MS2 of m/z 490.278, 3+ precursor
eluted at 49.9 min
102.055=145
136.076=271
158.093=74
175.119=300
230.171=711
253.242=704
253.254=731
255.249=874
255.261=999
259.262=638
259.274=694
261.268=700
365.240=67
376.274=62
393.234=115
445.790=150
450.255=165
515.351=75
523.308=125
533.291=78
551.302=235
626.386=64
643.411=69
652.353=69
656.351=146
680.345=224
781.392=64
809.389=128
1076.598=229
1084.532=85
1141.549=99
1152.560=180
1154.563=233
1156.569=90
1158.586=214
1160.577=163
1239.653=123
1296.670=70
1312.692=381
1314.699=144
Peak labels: y1 175.119 | y7 1076.598 | b1 393.234 | b2 450.255 | b3 551.302 | b4 680.345 | b5 809.389 | y1-NH3 158.093 | y2-NH3 515.351 | y3-NH3 643.411 | b3-H2O 533.291 | a1 365.240 | a3 523.308 | a4 652.353 | a5 781.392 | immonium E 102.055 | immonium Y 136.076 | cleaved tag 230.171
Potential peptides:
- [TMT6plex]-YGTEEQK[TMT6plex]R [0.99]
Modified residues: a TMT 6/10/11-plex tag on the N-terminus and a TMT 6/10/11-plex tag on K7 | Theoretical neutral mass: 1467.8087 Da | Cleavages seen: 6 of 7 | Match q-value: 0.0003 | Observed mass: 1467.812 Da

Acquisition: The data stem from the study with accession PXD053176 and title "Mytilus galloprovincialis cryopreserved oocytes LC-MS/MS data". The analysed material came from Mytilus galloprovincialis. The sample: material: oocytes; multiplexed conditions: seawater control, DMSO 1.5 M, ethylene glycol 1.5 M, each cryoprotectant with flash freezing or monitored slow freezing; fraction: 3. Protein cleavage by trypsin. Source instrument: LTQ Orbitrap Elite.